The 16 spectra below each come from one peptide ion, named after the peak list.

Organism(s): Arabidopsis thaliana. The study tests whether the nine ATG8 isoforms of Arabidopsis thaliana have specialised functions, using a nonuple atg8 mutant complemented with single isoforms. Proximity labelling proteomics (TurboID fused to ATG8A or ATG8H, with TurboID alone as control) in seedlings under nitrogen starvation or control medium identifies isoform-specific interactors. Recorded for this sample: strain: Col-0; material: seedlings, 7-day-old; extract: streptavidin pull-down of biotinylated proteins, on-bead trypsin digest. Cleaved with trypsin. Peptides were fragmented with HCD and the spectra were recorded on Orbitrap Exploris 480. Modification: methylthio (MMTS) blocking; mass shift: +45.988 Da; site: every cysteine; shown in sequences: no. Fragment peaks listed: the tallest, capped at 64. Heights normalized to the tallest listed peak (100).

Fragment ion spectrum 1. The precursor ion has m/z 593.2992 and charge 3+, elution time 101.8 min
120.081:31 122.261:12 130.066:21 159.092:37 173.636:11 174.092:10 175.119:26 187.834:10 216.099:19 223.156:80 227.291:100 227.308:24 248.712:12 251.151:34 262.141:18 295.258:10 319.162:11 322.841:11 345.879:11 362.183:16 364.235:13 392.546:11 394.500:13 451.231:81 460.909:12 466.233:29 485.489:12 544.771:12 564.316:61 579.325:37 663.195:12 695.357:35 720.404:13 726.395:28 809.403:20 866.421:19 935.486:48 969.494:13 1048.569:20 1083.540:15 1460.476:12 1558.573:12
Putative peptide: SQIHLFWGNMLFER (prob. 99%)
Explained peaks: y1 at 175.119, y3 at 451.231, y4 at 564.316, y5 at 695.357, y6 at 809.403, y7 at 866.421, b2 at 216.099, b5 at 579.325, b6 at 726.395, b8 at 969.494, b9 at 1083.540, int(IH-CO) at 223.156, int(IH) at 251.151, int(IHL) at 364.235, imm(F) at 120.081, imm(W) at 159.092

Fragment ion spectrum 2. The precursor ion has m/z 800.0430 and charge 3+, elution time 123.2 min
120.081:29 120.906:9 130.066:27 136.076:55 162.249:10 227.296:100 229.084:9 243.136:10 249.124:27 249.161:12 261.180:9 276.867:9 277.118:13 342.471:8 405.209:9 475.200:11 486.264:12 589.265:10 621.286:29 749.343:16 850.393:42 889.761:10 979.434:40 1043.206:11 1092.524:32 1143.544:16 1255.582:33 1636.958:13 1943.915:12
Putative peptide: EFFSFSGDILYLETQSETER (prob. 90%)
Explained peaks: y3 at 405.209, y5 at 621.286, y6 at 749.343, y7 at 850.393, y8 at 979.434, y9 at 1092.524, y10 at 1255.582, b2 at 277.118, b10 at 1143.544, a2 at 249.124, int(LE) at 243.136, imm(F) at 120.081, imm(Y) at 136.076

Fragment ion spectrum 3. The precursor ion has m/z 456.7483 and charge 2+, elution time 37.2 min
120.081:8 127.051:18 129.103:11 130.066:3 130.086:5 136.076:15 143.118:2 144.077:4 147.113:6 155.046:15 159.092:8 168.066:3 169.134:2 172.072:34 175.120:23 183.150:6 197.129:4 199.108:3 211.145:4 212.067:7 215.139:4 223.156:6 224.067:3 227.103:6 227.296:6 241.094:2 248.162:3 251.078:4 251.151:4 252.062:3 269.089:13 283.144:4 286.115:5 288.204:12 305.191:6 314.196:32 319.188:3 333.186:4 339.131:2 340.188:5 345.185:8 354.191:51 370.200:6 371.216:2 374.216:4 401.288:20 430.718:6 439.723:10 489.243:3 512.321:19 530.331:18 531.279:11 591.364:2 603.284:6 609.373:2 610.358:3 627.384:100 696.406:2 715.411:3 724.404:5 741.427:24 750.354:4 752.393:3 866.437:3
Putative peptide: GNNPEIIR (prob. 99%)
Explained peaks: y1 at 175.120, y2 at 288.204, y3 at 401.288, y4 at 530.331, y5 at 627.384, y5²⁺ at 314.196, y6 at 741.427, y6²⁺ at 371.216, b2 at 172.072, b3 at 286.115, y4-H2O at 512.321, y5-H2O at 609.373, y5-NH3 at 610.358, y5-H2O²⁺ at 305.191, y6-NH3 at 724.404, b2-NH3 at 155.046, b3-NH3 at 269.089, a2 at 144.077, int(PE-CO) at 199.108, int(PE) at 227.103, int(PEI) at 340.188

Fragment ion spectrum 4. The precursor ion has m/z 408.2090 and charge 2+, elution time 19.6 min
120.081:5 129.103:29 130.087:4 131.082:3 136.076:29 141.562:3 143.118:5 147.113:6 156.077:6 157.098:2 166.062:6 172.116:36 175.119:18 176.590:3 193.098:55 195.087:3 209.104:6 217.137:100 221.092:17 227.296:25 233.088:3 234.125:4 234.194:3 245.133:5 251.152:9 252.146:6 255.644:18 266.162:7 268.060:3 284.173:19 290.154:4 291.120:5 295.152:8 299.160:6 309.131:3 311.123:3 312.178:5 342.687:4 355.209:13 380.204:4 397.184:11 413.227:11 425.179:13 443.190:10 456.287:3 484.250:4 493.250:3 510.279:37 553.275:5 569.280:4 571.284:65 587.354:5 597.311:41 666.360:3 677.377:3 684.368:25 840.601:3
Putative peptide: MISEAHK (prob. 99%)
Explained peaks: y1 at 147.113, y2 at 284.173, y3 at 355.209, y4 at 484.250, y5 at 571.284, y6 at 684.368, y6²⁺ at 342.687, b2 at 245.133, y1-H2O at 129.103, y1-NH3 at 130.087, y2-H2O at 266.162, y5-H2O at 553.275, y6-H2O at 666.360, a2 at 217.137, int(SEAH) at 425.179

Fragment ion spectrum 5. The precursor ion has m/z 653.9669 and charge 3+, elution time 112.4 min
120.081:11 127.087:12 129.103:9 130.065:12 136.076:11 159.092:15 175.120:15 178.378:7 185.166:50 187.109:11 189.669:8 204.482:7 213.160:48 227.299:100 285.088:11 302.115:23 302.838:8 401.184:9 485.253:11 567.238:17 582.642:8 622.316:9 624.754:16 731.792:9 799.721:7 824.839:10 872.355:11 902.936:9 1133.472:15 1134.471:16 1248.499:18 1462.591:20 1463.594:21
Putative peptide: VLVWDVDGGFCTHYFR (prob. 99%)
Explained peaks: y1 at 175.120, y3 at 485.253, y4 at 622.316, y6 at 872.355, y9 at 1133.472, y9²⁺ at 567.238, y10 at 1248.499, y10²⁺ at 624.754, y12 at 1462.591, y12²⁺ at 731.792, y13²⁺ at 824.839, b2 at 213.160, a2 at 185.166, int(WD) at 302.115, int(VWD) at 401.184, imm(F) at 120.081, imm(Y) at 136.076, imm(W) at 159.092, y9 isotope at 1134.471, y12 isotope at 1463.594

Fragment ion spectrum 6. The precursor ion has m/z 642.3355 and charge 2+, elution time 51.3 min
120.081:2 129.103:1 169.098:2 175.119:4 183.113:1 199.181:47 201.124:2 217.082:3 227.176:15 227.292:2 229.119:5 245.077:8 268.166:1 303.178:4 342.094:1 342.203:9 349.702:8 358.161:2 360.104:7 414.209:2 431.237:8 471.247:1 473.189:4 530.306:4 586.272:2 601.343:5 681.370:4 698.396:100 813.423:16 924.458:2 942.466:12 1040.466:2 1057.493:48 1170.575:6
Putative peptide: LLDEDPAVQQR (prob. 99%)
Explained peaks: y1 at 175.119, y2 at 303.178, y3 at 431.237, y4 at 530.306, y5 at 601.343, y6 at 698.396, y6²⁺ at 349.702, y7 at 813.423, y8 at 942.466, y9 at 1057.493, y10 at 1170.575, b2 at 227.176, b3 at 342.203, b4 at 471.247, b5 at 586.272, y3-NH3 at 414.209, y6-NH3 at 681.370, y8-H2O at 924.458, y9-NH3 at 1040.466, a2 at 199.181, int(PA) at 169.098, int(LD-CO) at 201.124, int(DE-CO) at 217.082, int(LD) at 229.119, int(DE) at 245.077, int(PAV) at 268.166, int(DED-H2O) at 342.094, int(LDE) at 358.161, int(DED) at 360.104, int(LDED) at 473.189

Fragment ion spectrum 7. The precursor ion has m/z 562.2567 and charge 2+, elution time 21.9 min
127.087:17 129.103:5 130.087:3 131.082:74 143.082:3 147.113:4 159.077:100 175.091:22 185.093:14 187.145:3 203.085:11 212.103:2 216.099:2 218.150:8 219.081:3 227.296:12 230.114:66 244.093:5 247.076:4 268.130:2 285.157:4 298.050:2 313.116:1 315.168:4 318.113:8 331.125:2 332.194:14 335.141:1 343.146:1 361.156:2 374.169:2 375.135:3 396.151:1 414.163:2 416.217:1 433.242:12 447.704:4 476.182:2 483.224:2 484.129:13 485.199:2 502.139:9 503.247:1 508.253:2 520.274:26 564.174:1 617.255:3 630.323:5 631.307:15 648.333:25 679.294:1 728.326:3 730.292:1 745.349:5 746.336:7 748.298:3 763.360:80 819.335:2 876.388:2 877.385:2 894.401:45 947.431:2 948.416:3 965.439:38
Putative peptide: SAAMDQSTNAK (prob. 99%)
Explained peaks: y1 at 147.113, y2 at 218.150, y3 at 332.194, y4 at 433.242, y5 at 520.274, y6 at 648.333, y7 at 763.360, y8 at 894.401, y8²⁺ at 447.704, y9 at 965.439, y9²⁺ at 483.224, b2 at 159.077, b3 at 230.114, b4 at 361.156, b5 at 476.182, y1-H2O at 129.103, y1-NH3 at 130.087, y3-NH3 at 315.168, y4-NH3 at 416.217, y5-NH3 at 503.247, y6-H2O at 630.323, y6-NH3 at 631.307, y7-H2O at 745.349, y7-NH3 at 746.336, y8-H2O at 876.388, y9-H2O at 947.431, y9-NH3 at 948.416, b3-H2O at 212.103, b4-H2O at 343.146, a2 at 131.082, int(AA) at 143.082, int(AM-CO) at 175.091, int(AM) at 203.085, int(QS) at 216.099, int(MD-CO) at 219.081, int(DQ) at 244.093, int(MD) at 247.076, int(DQS-H2O) at 313.116, int(AMD) at 318.113, int(DQS) at 331.125, int(STNA) at 374.169, int(MDQ) at 375.135, y8-H2O isotope at 877.385

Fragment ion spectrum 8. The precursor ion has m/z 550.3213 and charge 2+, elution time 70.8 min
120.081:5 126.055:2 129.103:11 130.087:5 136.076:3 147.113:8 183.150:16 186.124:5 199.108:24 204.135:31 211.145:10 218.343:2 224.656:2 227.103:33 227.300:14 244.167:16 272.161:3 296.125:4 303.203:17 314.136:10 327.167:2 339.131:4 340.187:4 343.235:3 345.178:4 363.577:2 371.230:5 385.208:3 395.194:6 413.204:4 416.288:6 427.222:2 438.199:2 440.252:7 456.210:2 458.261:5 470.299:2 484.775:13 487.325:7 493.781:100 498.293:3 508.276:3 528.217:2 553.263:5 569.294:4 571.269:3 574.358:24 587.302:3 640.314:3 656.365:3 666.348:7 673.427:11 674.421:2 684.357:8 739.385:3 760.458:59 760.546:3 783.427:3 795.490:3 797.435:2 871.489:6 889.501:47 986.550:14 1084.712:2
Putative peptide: LPESVSALVGK (prob. 99%)
Explained peaks: y1 at 147.113, y2 at 204.135, y3 at 303.203, y4 at 416.288, y5 at 487.325, y5²⁺ at 244.167, y6 at 574.358, y7 at 673.427, y8 at 760.458, y9 at 889.501, y10 at 986.550, y10²⁺ at 493.781, b2 at 211.145, b3 at 340.187, b4 at 427.222, b7 at 684.357, b8 at 797.435, y1-H2O at 129.103, y1-NH3 at 130.087, y2-H2O at 186.124, y5-NH3 at 470.299, y9-H2O at 871.489, y10-H2O²⁺ at 484.775, b5-H2O at 508.276, b7-H2O at 666.348, a2 at 183.150, a7 at 656.365, int(PE-CO) at 199.108, int(PE) at 227.103, int(SAL) at 272.161, int(PES-H2O) at 296.125, int(PES) at 314.136, int(SVSA) at 345.178, int(VSAL) at 371.230, int(PESV) at 413.204, int(PESVSA) at 571.269

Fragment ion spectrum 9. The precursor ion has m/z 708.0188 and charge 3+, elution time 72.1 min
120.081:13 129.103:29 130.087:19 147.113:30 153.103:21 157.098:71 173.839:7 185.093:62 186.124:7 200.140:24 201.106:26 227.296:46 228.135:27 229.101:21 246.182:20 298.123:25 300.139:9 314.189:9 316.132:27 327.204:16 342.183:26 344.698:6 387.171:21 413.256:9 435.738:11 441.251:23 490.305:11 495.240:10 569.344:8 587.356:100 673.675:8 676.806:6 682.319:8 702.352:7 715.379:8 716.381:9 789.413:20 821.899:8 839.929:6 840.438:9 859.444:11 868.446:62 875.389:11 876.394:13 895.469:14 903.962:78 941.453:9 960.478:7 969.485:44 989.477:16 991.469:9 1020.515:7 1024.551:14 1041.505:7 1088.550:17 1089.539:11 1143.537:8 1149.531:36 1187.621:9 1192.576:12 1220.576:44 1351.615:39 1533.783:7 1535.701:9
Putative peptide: SPMAGTFYRSPGPGEPPFVK (prob. 99%)
Explained peaks: y1 at 147.113, y2 at 246.182, y4 at 490.305, y5 at 587.356, y8²⁺ at 435.738, y10 at 1024.551, y14²⁺ at 789.413, y15²⁺ at 839.929, y16²⁺ at 868.446, y17²⁺ at 903.962, y18²⁺ at 969.485, b2 at 185.093, b3 at 316.132, b4 at 387.171, b15 at 1535.701, y1-H2O at 129.103, y1-NH3 at 130.087, y16-H2O²⁺ at 859.444, y18-H2O²⁺ at 960.478, b3-H2O at 298.123, a2 at 157.098, parent-NH3³⁺ at 702.352, int(PM-CO) at 201.106, int(PM) at 229.101, int(PMA) at 300.139, int(PPF) at 342.183, int(PPFV) at 441.251, imm(F) at 120.081, y15²⁺ isotope at 840.438

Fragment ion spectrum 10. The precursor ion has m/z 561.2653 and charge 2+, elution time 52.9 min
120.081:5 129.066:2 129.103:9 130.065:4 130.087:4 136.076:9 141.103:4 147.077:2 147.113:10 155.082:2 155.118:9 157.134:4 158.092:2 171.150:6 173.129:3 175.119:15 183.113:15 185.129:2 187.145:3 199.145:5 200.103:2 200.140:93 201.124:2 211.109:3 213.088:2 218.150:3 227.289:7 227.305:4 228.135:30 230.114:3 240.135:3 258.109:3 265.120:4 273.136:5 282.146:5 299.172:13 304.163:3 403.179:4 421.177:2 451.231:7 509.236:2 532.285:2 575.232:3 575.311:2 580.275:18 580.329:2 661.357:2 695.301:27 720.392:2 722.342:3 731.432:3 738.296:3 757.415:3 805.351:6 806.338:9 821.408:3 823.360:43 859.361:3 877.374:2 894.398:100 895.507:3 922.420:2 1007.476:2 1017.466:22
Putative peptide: NLAQDEFER (prob. 99%)
Explained peaks: y1 at 175.119, y2 at 304.163, y3 at 451.231, y4 at 580.275, y5 at 695.301, y6 at 823.360, y7 at 894.398, y8 at 1007.476, b2 at 228.135, b3 at 299.172, y1-NH3 at 158.092, y6-H2O at 805.351, y6-NH3 at 806.338, y6-H2O²⁺ at 403.179, y7-NH3 at 877.374, b2-NH3 at 211.109, b3-NH3 at 282.146, a2 at 200.140, int(LA-CO) at 157.134, int(LA) at 185.129, int(AQ) at 200.103, imm(F) at 120.081

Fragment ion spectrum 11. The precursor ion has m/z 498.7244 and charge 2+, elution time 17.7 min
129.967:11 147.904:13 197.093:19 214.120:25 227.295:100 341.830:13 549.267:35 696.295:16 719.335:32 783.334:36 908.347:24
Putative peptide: VNSM[Oxidation]SESAR (prob. 90%)
Explained peaks: y5 at 549.267, y6 at 696.295, y7 at 783.334, b2 at 214.120, y7-CH4SO at 719.335, b2-NH3 at 197.093

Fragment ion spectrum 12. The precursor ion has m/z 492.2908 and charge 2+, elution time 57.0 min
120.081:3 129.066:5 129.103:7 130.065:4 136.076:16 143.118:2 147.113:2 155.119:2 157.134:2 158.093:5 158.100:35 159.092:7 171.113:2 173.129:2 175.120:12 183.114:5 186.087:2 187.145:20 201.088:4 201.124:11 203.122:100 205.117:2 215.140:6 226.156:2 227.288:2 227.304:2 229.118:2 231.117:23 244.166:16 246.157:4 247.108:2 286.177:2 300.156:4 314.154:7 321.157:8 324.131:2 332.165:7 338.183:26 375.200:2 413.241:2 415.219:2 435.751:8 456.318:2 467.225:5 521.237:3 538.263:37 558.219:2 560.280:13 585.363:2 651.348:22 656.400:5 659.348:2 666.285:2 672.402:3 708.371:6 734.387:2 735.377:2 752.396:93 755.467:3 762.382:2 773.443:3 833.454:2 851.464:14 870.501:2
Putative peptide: EVVAEVIPK (prob. 90%)
Explained peaks: y1 at 147.113, y2 at 244.166, y4 at 456.318, y5 at 585.363, y6 at 656.400, y7 at 755.467, b2 at 229.118, y1-H2O at 129.103, y2-H2O at 226.156, a2 at 201.124

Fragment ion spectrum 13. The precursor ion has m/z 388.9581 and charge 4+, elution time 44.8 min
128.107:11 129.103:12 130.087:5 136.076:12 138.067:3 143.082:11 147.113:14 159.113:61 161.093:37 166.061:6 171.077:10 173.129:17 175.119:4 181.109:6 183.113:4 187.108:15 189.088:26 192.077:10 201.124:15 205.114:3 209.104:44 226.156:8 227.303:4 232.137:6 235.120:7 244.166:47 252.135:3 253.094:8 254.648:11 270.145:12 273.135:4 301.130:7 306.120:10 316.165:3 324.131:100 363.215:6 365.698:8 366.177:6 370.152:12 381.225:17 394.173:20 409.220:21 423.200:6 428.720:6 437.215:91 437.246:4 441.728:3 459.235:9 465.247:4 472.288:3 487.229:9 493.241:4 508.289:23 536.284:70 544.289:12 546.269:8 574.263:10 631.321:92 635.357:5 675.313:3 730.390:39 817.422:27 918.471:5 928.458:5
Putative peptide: AHDLVVTSVSYHPK (prob. 99%)
Explained peaks: y1 at 147.113, y2 at 244.166, y3 at 381.225, y4 at 544.289, y5 at 631.321, y5²⁺ at 316.165, y6 at 730.390, y6²⁺ at 365.698, y7 at 817.422, y8 at 918.471, b2 at 209.104, b3 at 324.131, b4 at 437.215, b5 at 536.284, b6 at 635.357, y1-H2O at 129.103, y1-NH3 at 130.087, y2-H2O at 226.156, y3-H2O at 363.215, b3-H2O at 306.120, a2 at 181.109, a4 at 409.220, a5 at 508.289, int(SV-CO) at 159.113, int(TS-CO) at 161.093, int(TS-H2O) at 171.077, int(VT-CO) at 173.129, int(VT-H2O) at 183.113, int(SV) at 187.108, int(TS) at 189.088, int(VT) at 201.124, int(HP) at 235.120, int(HD) at 253.094, int(YH-CO) at 273.135, int(YH) at 301.130, int(HDL) at 366.177, int(HDLV) at 465.247, int(VSYH) at 487.229, imm(Y) at 136.076

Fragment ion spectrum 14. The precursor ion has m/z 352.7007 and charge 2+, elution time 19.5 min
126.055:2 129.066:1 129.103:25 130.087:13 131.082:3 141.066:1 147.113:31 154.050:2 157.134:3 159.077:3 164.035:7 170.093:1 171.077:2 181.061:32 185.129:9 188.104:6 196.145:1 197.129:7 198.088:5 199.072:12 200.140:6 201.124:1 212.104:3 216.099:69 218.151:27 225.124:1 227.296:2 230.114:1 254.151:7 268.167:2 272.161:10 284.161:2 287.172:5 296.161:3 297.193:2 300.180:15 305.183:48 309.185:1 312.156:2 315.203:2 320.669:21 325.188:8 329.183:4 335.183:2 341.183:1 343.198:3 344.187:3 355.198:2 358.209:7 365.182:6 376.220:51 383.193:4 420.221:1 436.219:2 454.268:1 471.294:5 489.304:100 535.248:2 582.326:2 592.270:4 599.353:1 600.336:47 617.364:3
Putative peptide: SQLASAK (prob. 98%)
Explained peaks: y1 at 147.113, y2 at 218.151, y3 at 305.183, y4 at 376.220, y5 at 489.304, y6 at 617.364, y6²⁺ at 309.185, b2 at 216.099, b3 at 329.183, y1-H2O at 129.103, y1-NH3 at 130.087, y2-H2O at 200.140, y2-NH3 at 201.124, y3-H2O at 287.172, y4-H2O at 358.209, y5-H2O at 471.294, y6-H2O at 599.353, y6-NH3 at 600.336, y6-H2O²⁺ at 300.180, b2-H2O at 198.088, b2-NH3 at 199.072, b3-NH3 at 312.156, b4-NH3 at 383.193, a2 at 188.104, parent-NH3²⁺ at 344.187, int(AS-CO) at 131.082, int(AS-H2O) at 141.066, int(LA-CO) at 157.134, int(AS) at 159.077, int(LA) at 185.129, int(ASA-H2O) at 212.104, int(ASA) at 230.114, int(LAS-H2O) at 254.151, int(LAS) at 272.161, int(LASA) at 343.198

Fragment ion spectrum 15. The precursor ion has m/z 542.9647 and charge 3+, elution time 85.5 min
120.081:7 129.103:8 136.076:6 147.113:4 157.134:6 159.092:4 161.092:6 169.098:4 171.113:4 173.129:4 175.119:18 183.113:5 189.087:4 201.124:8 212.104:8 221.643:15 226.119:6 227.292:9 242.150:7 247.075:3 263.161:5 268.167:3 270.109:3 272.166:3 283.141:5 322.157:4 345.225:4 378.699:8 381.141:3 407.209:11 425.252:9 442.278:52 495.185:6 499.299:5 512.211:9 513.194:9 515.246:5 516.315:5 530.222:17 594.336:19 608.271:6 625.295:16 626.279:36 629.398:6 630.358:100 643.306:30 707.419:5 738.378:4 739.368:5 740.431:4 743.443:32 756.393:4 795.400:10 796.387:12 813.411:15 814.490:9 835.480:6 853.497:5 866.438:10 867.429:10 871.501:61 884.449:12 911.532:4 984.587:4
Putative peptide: QGTENLLGALSTPAVR (prob. 99%)
Explained peaks: y1 at 175.119, y3 at 345.225, y4 at 442.278, y4²⁺ at 221.643, y5²⁺ at 272.166, y6 at 630.358, y7 at 743.443, y9 at 871.501, y10 at 984.587, b5 at 530.222, b6 at 643.306, b7 at 756.393, b8 at 813.411, b9 at 884.449, y4-NH3 at 425.252, y5-H2O²⁺ at 263.161, y9-H2O at 853.497, b3-NH3 at 270.109, b5-H2O at 512.211, b5-NH3 at 513.194, b6-H2O at 625.295, b6-NH3 at 626.279, b7-H2O at 738.378, b7-NH3 at 739.368, b8-H2O at 795.400, b8-NH3 at 796.387, b9-H2O at 866.438, b9-NH3 at 867.429, int(ST-CO) at 161.092, int(PA) at 169.098, int(LG) at 171.113, int(LS-CO) at 173.129, int(LS-H2O) at 183.113, int(ST) at 189.087, int(LS) at 201.124, int(LGA) at 242.150, int(PAV) at 268.167

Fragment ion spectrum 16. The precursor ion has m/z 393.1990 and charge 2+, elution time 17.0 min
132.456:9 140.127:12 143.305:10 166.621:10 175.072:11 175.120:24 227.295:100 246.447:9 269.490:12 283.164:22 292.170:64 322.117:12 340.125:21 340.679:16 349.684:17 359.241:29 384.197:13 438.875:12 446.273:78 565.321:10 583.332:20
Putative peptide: SDHSAIR (prob. 99%)
Explained peaks: y1 at 175.120, y3 at 359.241, y4 at 446.273, y5 at 583.332, y5²⁺ at 292.170, y6²⁺ at 349.684, b3 at 340.125, y5-H2O at 565.321, y5-H2O²⁺ at 283.164, y6-H2O²⁺ at 340.679, b3-H2O at 322.117, a2 at 175.072, parent-H2O²⁺ at 384.197